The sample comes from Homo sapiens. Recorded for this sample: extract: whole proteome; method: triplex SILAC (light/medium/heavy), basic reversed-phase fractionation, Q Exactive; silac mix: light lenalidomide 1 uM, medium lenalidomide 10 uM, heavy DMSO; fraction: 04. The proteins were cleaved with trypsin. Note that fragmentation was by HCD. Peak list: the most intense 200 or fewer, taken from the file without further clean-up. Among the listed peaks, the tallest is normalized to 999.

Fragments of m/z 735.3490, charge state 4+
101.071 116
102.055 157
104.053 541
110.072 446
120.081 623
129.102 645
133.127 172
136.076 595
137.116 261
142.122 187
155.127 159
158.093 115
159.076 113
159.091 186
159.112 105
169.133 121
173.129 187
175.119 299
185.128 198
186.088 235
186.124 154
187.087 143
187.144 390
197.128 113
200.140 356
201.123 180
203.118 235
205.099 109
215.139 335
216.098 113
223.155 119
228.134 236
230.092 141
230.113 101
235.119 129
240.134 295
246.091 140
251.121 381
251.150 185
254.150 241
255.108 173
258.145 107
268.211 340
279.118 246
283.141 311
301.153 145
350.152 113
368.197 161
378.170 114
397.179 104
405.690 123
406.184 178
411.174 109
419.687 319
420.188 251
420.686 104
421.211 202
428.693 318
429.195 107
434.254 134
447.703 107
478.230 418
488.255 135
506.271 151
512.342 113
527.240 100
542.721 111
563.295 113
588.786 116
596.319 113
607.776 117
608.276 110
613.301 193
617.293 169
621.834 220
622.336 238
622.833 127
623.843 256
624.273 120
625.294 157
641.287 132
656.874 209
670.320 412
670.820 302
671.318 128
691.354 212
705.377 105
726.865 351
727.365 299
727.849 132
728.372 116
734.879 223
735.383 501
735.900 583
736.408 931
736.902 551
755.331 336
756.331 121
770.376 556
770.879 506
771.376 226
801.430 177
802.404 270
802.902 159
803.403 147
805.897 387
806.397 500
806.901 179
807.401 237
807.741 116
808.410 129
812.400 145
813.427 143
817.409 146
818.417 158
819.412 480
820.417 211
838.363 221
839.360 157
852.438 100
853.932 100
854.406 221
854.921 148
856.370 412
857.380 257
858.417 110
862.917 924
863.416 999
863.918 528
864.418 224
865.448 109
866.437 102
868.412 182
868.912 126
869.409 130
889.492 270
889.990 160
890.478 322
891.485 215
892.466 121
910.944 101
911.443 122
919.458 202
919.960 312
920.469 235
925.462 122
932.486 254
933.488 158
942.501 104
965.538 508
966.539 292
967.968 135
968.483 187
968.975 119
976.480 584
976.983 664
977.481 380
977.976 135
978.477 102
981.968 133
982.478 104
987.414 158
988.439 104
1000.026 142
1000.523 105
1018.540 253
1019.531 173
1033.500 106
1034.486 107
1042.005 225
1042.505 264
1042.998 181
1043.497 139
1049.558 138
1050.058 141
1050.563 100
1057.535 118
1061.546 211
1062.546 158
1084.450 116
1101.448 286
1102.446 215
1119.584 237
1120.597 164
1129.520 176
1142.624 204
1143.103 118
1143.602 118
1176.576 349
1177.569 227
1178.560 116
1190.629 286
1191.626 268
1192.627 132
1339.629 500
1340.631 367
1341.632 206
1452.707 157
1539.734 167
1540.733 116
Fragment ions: [(175.12, "y1 +R"), (434.25, "y3 +MK"), (563.30, "y4 +E"), (691.35, "y5 +Q"), (819.41, "y6 +Q"), (932.49, "y7 +I"), (1061.55, "y8 +E"), (1176.58, "y9 +D"), (588.79, "y9 2+"), (1339.63, "y10 +Y"), (670.32, "y10 2+"), (1452.71, "y11 +I"), (726.87, "y11 2+"), (1539.73, "y12 +S"), (770.38, "y12 2+"), (805.90, "y13 2+ +A"), (862.92, "y14 2+ +N"), (919.46, "y15 2+ +I"), (613.30, "y15 3+"), (976.48, "y16 2+ +N"), (1042.01, "y17 2+ +M"), (301.15, "b3 +N(+0.98)GK"), (527.24, "b5 +PE"), (641.29, "b6 +N"), (755.33, "b7 +N"), (378.17, "b7 2+"), (856.37, "b8 +T"), (428.69, "b8 2+"), (987.41, "b9 +M"), (1101.45, "b10 +N"), (607.78, "b11 2+ +I"), (158.09, "y1-NH3"), (854.41, "y14-NH3 2+"), (910.94, "y15-NH3 2+"), (967.97, "y16-NH3 2+"), (1033.50, "y17-NH3 2+"), (283.14, "b3-H2O"), (624.27, "b6-NH3"), (838.36, "b8-H2O"), (419.69, "b8-H2O 2+"), (1084.45, "b10-NH3"), (542.72, "b10-NH3 2+"), (159.08, "internal AS"), (173.13, "internal SI-CO"), (186.09, "internal NA"), (186.12, "internal GK"), (200.14, "internal NI-CO"), (201.12, "internal SI"), (216.10, "internal NT"), (228.13, "internal NI"), (246.09, "internal MN"), (101.07, "imm. Q"), (102.06, "imm. E"), (104.05, "imm. M"), (136.08, "imm. Y"), (420.19, "b8-H2O 2+ isotope"), (420.69, "b8-H2O 2+ 2nd isotope"), (429.20, "b8 2+ isotope"), (608.28, "b11 2+ isotope"), (670.82, "y10 2+ isotope"), (671.32, "y10 2+ 2nd isotope"), (727.37, "y11 2+ isotope"), (756.33, "b7 isotope"), (770.88, "y12 2+ isotope"), (771.38, "y12 2+ 2nd isotope"), (806.40, "y13 2+ isotope"), (806.90, "y13 2+ 2nd isotope"), (807.40, "y13 2+ 3rd isotope"), (820.42, "y6 isotope"), (839.36, "b8-H2O isotope"), (857.38, "b8 isotope"), (863.42, "y14 2+ isotope"), (863.92, "y14 2+ 2nd isotope"), (864.42, "y14 2+ 3rd isotope"), (911.44, "y15-NH3 2+ isotope"), (919.96, "y15 2+ isotope"), (920.47, "y15 2+ 2nd isotope"), (933.49, "y7 isotope"), (976.98, "y16 2+ isotope"), (977.48, "y16 2+ 2nd isotope"), (977.98, "y16 2+ 3rd isotope"), (1042.51, "y17 2+ isotope"), (1043.00, "y17 2+ 2nd isotope"), (1043.50, "y17 2+ 3rd isotope"), (1062.55, "y8 isotope"), (1102.45, "b10 isotope"), (1340.63, "y10 isotope"), (1341.63, "y10 2nd isotope"), (1540.73, "y12 isotope")]
Match: N(+0.98)GKPENNTMNINASIYDEIQQEMKR
Confidence: highly likely, 85%
Could also be: NGKPEN(+0.98)NTMNINASIYDEIQQEMKR, less likely, 10%
Too few site-determining ions to place the modification firmly.
Monoisotopic mass: 2937.3597 Da | Intensity explained: 51% | Backbone bonds with an ion: 20 of 24 | Protein: DNA-binding protein SATB1 (SATB1, Q01826) | Protein positions: 484-508 | Neutral mass: 2937.367 Da | Order taken from the database: N1-K3, P4-E5, M23-K24